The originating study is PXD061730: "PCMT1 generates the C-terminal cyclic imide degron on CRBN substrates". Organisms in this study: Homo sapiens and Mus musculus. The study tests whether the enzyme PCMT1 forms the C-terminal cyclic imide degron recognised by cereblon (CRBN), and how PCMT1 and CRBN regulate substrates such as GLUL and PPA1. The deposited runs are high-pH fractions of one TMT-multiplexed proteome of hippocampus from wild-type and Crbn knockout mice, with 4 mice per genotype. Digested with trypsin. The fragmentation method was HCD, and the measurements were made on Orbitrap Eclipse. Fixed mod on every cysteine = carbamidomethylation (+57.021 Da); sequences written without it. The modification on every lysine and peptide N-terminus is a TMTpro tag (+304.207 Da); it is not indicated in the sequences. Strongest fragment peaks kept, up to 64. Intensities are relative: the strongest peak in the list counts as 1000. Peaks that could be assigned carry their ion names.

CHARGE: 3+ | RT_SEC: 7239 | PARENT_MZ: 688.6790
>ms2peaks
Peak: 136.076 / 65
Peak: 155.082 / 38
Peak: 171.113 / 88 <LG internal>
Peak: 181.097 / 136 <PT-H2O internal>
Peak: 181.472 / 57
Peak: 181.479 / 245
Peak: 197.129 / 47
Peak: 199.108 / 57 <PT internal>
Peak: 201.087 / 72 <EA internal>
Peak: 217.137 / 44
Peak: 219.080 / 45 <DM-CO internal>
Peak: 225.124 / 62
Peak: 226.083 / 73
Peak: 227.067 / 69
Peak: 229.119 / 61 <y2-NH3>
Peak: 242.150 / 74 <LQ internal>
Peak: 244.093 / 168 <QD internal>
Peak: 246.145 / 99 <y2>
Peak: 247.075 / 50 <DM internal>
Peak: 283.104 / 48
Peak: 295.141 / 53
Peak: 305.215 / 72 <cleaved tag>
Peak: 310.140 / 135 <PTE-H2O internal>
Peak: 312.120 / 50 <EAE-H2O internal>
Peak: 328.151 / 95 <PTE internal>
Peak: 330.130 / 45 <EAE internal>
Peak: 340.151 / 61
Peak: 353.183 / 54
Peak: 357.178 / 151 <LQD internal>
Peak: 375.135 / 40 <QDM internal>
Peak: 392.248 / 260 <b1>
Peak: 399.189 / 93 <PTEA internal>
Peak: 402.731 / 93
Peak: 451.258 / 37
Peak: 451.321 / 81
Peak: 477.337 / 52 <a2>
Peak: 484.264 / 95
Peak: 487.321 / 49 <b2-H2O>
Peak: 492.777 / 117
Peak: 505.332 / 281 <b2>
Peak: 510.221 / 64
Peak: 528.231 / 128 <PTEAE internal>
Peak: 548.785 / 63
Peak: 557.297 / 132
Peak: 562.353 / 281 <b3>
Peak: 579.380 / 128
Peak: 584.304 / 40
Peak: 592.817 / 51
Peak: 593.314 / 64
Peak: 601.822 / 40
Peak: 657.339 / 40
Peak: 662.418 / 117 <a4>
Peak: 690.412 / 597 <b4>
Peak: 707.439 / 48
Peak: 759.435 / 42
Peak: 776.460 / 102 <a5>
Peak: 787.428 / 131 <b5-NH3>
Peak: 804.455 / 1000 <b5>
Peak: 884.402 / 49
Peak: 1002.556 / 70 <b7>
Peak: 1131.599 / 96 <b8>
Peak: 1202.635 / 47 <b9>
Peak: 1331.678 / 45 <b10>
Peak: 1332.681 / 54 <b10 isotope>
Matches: {"SLGQNPTEAELQDMIN": 0.99}
Modifications: only the fixed ones
Elemental formula: C80[13C]7H143N21[15N]2O32S
Calculated mass: 2063.0166 Da
Matched intensity: 70%
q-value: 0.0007
Measured neutral mass: 2063.015 Da
Specificity: one end was not made by the enzyme
Residues the ladder does not order: P6-T7, L11-M14, I15-N16